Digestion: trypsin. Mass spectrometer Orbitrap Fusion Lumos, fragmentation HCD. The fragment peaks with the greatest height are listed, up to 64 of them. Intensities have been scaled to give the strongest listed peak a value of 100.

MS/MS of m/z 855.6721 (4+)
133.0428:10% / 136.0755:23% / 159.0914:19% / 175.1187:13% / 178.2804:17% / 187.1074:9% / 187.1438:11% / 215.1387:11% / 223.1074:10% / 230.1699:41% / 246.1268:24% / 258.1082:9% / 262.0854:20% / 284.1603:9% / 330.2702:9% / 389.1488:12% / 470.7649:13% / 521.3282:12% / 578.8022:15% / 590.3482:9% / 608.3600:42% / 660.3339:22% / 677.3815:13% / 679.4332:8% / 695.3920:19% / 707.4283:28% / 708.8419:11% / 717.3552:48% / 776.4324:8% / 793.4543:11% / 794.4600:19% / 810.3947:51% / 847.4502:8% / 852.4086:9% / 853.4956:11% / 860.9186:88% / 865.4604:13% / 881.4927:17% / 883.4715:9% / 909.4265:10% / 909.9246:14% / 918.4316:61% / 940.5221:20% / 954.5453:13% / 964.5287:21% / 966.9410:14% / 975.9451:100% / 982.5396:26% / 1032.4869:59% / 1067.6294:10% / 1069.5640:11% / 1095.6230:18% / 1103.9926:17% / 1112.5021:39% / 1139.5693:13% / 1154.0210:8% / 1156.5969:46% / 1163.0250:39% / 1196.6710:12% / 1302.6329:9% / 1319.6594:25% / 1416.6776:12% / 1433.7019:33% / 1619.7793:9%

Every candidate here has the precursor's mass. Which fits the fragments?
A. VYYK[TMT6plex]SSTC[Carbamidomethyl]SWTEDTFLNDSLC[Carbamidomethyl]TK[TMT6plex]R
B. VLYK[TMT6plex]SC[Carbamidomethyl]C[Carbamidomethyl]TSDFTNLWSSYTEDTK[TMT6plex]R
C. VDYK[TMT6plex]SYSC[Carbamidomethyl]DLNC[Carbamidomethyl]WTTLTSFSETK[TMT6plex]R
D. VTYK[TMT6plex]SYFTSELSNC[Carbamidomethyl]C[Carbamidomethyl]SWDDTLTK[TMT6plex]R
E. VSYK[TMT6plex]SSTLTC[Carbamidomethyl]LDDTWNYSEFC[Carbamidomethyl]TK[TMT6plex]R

It is E, VSYK[TMT6plex]SSTLTC[Carbamidomethyl]LDDTWNYSEFC[Carbamidomethyl]TK[TMT6plex]R. Matched b and y fragment ions: 2 for A, 1 for B, 1 for C, 1 for D and 26 for E.

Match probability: 99%
Assignments:
133.04,immonium C(cam)
136.08,immonium Y
159.09,immonium W
175.12,y1
187.11,b2
187.14,internal TL-CO
215.14,internal TL
230.17,intact tag
262.09,internal TC[Carbamidomethyl]
389.15,internal C[Carbamidomethyl]LD
470.76,y5²⁺
521.33,internal YK[TMT6plex]
578.80,y7²⁺
590.35,internal SYK[TMT6plex]-H2O
608.36,internal SYK[TMT6plex]
660.33,y8²⁺
679.43,a4
695.39,internal SYK[TMT6plex]S
707.43,b4
708.84,y9-NH3²⁺
717.36,y9²⁺
776.43,y4-NH3
793.45,y4
794.46,b5
810.39,y10²⁺
852.41,y11-NH3²⁺
853.50,a6
860.92,y11²⁺
881.49,b6
909.43,y12-H2O²⁺
909.92,y12-NH3²⁺
918.43,y12²⁺
940.52,y5
954.55,a7
964.53,b7-H2O
966.94,y13-H2O²⁺
975.95,y13²⁺
982.54,b7
1032.49,y14²⁺
1067.63,a8
1069.56,y6
1095.62,b8
1103.99,y15-NH3²⁺
1112.50,y15²⁺
1139.57,y7-NH3
1154.02,y16-H2O²⁺
1156.60,y7
1163.03,y16²⁺
1196.67,b9
1302.63,y8-NH3
1319.66,y8
1416.68,y9-NH3
1433.70,y9
1619.78,y10